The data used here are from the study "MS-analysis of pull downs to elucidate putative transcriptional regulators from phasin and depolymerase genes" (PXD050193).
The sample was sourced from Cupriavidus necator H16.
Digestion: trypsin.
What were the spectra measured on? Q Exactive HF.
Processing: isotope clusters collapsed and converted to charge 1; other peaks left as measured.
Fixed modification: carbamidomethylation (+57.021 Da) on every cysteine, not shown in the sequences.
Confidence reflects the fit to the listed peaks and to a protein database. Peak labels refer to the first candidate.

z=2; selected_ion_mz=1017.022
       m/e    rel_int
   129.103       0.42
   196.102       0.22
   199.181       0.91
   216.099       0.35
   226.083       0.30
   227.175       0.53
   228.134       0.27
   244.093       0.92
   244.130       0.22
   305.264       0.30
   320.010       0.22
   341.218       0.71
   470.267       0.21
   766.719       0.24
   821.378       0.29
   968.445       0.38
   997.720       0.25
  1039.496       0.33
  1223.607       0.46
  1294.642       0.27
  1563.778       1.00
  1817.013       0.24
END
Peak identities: 821.378 (y(7)) | 968.445 (y(8) +F) | 1039.496 (y(9) +A) | 1223.607 (y(11) +AL) | 1294.642 (y(12) +A) | 1563.778 (y(15) +PTA) | 227.175 (b(2) +II) | 341.218 (b(3) +N) | 129.103 (y(1)-H2O) | 199.181 (a(2)) | 216.099 (internal NE-CO) | 226.083 (internal NE-H2O) | 228.134 (internal IN) | 244.093 (internal NE) | 244.130 (internal DK)
First choice: IINEPTAAALAFGMDKNEK 90%
PTMs: none | Theoretical neutral mass: 2032.0299 Da | Share of listed intensity explained: 81% | Bond coverage: 8 of 18 | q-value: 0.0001 | Taxon: Cupriavidus necator | Residues the ladder does not order: P5-A7, A9-L10, G13-K19